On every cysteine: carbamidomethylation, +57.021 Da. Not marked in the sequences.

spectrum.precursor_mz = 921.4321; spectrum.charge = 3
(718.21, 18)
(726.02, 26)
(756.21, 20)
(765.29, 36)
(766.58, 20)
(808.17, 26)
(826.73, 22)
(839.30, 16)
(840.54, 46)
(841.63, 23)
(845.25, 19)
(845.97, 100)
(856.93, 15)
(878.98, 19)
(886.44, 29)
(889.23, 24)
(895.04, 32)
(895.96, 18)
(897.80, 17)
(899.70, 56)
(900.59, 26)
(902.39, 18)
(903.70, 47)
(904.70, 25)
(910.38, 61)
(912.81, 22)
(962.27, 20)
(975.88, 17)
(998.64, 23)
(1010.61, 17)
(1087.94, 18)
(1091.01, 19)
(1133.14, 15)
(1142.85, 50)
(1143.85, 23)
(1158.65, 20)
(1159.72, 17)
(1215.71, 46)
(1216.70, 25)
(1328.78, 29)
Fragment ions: -
Putative peptide: none found
Measured neutral mass: 2761.274 Da

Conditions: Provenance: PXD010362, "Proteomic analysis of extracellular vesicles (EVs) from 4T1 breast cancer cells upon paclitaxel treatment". The specimen is from Mus musculus. The sample: strain: 4T1; material: extracellular vesicles; treatment: paclitaxel; time: 72 h; medium: EV-depleted medium with 5% FBS. These spectra were measured on LTQ Orbitrap Elite. Fragment masses are of low resolution, good to about 0.5 m/z.